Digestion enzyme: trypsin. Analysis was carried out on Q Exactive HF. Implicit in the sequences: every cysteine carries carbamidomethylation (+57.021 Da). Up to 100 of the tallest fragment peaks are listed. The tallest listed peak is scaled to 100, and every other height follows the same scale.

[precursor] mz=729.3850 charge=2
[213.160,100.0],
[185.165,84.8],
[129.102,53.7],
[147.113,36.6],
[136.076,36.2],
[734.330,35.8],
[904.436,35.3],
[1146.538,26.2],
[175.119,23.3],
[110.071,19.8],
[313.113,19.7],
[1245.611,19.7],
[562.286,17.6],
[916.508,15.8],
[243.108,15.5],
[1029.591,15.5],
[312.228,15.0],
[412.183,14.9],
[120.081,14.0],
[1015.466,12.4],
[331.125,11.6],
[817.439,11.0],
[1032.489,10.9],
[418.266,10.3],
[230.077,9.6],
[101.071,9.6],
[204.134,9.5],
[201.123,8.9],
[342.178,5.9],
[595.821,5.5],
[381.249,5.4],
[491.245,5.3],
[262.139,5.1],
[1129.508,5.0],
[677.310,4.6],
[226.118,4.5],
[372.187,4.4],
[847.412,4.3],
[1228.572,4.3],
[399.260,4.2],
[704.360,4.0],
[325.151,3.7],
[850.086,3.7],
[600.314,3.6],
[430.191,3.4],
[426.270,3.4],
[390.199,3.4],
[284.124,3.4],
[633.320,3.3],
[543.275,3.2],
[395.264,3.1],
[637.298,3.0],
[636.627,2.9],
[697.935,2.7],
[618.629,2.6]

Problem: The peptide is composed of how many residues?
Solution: Length: 14 residues.

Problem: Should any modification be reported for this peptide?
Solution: The answer is no.

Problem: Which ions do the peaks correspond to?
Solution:
imm Q 101.071
y1-H2O+ 129.102
y1+ 147.113
a2+ 185.165
b2+ 213.160
internal-NQ 243.108
y2+ 262.139
b3+ 312.228
internal-VNQ 342.178
y3-H2O+ 372.187
y3+ 390.199
b4+ 426.270
y4+ 491.245
y5+ 562.286
y6+ 677.310
y7+ 734.330
y8+ 847.412
y9+ 904.436
y10-NH3+ 1015.466
y10+ 1032.489
y11-NH3+ 1129.508
y11+ 1146.538
y12-NH3+ 1228.572
y12+ 1245.611

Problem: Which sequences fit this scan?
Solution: IVVNQGLGDATQDK
Match confidence: 99%

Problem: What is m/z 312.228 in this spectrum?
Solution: Assignment for m/z 312.228: b3+, i.e. the first 3 residues (IVV), charge 1+.

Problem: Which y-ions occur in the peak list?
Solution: y1, y2, y3, y4, y5, y6, y7, y8, y9, y10, y11 and y12.

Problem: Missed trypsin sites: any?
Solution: No, none.